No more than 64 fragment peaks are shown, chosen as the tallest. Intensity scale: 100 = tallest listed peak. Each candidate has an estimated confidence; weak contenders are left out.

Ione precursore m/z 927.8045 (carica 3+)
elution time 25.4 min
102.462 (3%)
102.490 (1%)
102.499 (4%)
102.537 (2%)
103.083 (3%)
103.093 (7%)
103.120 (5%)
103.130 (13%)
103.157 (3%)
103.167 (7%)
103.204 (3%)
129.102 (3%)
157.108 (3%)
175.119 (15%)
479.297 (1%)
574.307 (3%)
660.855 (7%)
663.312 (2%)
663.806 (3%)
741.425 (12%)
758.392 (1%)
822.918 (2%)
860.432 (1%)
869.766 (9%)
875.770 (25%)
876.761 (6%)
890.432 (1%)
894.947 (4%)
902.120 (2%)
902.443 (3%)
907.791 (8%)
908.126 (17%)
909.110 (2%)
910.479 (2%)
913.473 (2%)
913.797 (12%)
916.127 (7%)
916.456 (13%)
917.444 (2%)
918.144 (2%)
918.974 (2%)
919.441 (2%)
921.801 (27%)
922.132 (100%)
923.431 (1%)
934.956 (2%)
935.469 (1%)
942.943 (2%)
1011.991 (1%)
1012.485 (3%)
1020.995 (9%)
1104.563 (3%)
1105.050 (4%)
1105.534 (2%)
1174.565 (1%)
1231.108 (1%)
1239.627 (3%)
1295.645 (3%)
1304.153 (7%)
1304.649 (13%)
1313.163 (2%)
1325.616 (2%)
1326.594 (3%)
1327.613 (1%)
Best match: RVSLIGDFNGWNRESHPLERNER, probable, 90%
Modifications: none
Molecular formula: C119H185N41O37
Error: +2.2 ppm
Bond coverage: 9 of 22
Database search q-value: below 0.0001
Species: Akkermansia muciniphila
Observed mass: 2780.392 Da
Assigned peaks: 175.119 (y(1)) | 574.307 (y(4)) | 913.473 (y(7)) | 890.432 (y(14)++) | 1020.995 (y(16)++) | 1313.163 (y(22)++) | 875.770 (y(22)+++) | 741.425 (b(7)) | 758.392 (b(13)++) | 822.918 (b(14)++) | 934.956 (b(16)++) | 1104.563 (b(19)++) | 1239.627 (b(21)++) | 1304.153 (b(22)++) | 157.108 (y(1)-H2O) | 1011.991 (y(16)-H2O++) | 1012.485 (y(16)-NH3++) | 1304.649 (y(22)-NH3++) | 1231.108 (b(21)-NH3++) | 1295.645 (b(22)-NH3++) | 921.801 (precursor-H2O+++) | 922.132 (precursor-NH3+++)

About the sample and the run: Organism(s): Akkermansia muciniphila ATCC BAA-835. Cell pellets lysed by sonication in Tris buffer, proteins reduced, alkylated and trypsin digested; peptides analysed by nanoLC-MS/MS on an nLC1000 with an Orbitrap Exploris 480. Experimental condition: strain: MucT (ATCC BAA-835); material: cells; medium: basal medium; treatment: vehicle control; time: 21 h. enzyme=trypsin. The instrument was Orbitrap Exploris 480, and the fragmentation method was HCD.